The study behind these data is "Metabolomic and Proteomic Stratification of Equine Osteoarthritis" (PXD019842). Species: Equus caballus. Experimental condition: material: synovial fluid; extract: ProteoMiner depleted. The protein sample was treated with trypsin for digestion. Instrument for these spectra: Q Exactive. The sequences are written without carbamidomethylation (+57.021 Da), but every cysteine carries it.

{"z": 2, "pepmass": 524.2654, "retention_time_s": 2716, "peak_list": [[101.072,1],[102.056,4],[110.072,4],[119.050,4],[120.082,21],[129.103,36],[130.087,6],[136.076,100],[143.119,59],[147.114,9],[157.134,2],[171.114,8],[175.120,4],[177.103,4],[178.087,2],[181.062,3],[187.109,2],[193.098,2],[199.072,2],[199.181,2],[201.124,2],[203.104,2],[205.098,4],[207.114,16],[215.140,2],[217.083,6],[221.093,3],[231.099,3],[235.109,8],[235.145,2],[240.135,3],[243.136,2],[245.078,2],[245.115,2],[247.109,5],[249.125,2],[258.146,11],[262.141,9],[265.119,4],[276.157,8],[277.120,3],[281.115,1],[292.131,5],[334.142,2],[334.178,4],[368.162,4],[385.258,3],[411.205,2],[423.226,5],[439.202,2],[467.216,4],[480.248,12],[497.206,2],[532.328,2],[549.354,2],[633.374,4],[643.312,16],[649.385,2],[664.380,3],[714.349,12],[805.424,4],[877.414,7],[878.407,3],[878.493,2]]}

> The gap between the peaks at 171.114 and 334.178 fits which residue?
Here the gap is 163.064, a match for tyrosine (Y) with its residue mass of 163.063.

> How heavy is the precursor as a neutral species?
1046.516 Da, from (m/z − 1.00728) × 2.

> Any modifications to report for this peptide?
The answer is no.

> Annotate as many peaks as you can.
147.114 [y1+], 276.157 [y2+], 423.226 [y3+], 480.248 [y4+], 643.312 [y5+], 714.349 [y6+], 877.414 [y7+], 171.114 [b2+], 334.178 [b3+], 129.103 [y1-H2O+], 130.087 [y1-NH3+], 258.146 [y2-H2O+], 143.119 [a2+], 177.103 [GF-CO internal], 193.098 [YG-CO internal], 205.098 [GF internal], 207.114 [YA-CO internal], 221.093 [YG internal], 235.109 [YA internal], 249.125 [FE-CO internal], 277.120 [FE internal], 292.131 [AYG internal], 334.142 [GFE internal], 368.162 [YGF internal], 439.202 [AYGF internal], 497.206 [YGFE internal], 102.056 [imm(E)], 120.082 [imm(F)], 136.076 [imm(Y)]

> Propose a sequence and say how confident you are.
GIYAYGFEK (confident)

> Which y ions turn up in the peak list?
y1, y2, y3, y4, y5, y6 and y7.

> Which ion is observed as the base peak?
m/z: 136.076 | Ion: imm(Y) | Description: the immonium ion of tyrosine

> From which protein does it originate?
Eukaryotic initiation factor 4A-III (EIF4A3, A0A9L0RU62), residues 121 to 129; it is shared, with other genes numbering 2.

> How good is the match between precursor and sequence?
+8.5 ppm, based on a calculated m/z of 524.2609.